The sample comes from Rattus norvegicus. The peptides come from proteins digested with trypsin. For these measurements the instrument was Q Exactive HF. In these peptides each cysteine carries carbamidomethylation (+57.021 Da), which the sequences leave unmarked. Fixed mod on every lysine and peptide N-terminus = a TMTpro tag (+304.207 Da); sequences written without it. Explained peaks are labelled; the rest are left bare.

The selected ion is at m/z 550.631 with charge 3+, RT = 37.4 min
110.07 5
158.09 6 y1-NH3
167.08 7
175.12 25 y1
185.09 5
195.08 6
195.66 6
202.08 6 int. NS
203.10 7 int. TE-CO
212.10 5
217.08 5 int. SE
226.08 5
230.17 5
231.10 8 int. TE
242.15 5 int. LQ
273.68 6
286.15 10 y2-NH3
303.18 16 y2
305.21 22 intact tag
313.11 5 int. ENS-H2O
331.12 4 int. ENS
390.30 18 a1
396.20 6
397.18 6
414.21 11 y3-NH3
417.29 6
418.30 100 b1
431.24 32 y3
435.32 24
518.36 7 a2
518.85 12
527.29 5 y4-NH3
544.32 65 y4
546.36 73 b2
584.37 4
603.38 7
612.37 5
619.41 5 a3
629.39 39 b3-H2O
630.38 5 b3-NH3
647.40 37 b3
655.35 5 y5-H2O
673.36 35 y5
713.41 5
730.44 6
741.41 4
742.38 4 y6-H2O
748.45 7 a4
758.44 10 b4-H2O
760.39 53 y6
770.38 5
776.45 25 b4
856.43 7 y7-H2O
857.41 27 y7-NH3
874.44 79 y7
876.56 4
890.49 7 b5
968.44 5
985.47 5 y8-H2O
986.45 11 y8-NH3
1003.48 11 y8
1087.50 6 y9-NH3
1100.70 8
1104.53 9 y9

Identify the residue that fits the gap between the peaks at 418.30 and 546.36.
Subtraction gives 128.06, which matches the residue mass of glutamine (Q) (128.06).

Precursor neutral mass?
Evaluating 3 × (m/z − 1.00728) gives 1648.871 Da.

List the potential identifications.
LQTENSELQQR (99%)